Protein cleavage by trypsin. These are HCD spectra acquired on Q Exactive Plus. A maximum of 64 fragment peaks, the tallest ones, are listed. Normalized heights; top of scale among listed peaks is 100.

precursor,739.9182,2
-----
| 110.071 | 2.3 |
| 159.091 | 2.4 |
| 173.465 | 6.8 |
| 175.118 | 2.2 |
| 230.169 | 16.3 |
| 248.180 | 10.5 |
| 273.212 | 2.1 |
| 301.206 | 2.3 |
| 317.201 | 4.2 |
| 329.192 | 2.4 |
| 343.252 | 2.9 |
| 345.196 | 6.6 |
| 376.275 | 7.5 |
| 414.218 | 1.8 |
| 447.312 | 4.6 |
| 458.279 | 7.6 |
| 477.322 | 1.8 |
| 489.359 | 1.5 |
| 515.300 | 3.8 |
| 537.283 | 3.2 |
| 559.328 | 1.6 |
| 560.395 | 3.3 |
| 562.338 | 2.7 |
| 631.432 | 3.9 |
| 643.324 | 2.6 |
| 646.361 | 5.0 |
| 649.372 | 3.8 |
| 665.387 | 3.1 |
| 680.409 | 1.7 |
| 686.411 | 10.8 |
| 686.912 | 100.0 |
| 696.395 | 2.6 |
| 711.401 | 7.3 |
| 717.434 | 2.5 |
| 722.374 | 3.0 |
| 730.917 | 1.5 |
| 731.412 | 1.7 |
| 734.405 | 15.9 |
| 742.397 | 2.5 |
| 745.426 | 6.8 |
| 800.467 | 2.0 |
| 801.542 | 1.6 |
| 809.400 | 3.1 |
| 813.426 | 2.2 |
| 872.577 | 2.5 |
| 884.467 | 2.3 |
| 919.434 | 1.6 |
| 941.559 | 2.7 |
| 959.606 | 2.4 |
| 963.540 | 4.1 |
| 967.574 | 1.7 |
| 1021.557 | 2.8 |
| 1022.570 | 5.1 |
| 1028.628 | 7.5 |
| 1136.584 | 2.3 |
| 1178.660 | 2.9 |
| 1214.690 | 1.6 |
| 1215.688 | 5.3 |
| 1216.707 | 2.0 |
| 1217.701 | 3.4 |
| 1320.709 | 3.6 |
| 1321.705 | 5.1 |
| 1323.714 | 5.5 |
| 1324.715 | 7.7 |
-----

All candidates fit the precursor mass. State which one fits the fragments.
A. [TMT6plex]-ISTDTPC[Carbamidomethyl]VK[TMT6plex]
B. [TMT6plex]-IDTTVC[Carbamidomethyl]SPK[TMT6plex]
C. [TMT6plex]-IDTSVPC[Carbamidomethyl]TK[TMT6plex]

Choose C, [TMT6plex]-IDTSVPC[Carbamidomethyl]TK[TMT6plex]. Matched b and y fragment ions: 4 for A, 6 for B and 10 for C.

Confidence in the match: 99%
What each peak is: 230.169 [intact tag] | 343.252 [b1] | 376.275 [y1] | 458.279 [b2] | 477.322 [y2] | 559.328 [b3] | 646.361 [b4] | 717.434 [a5] | 730.917 [precursor-H2O^2] | 731.412 [precursor-NH3^2] | 734.405 [y4] | 745.426 [b5] | 1021.557 [y7] | 1136.584 [y8]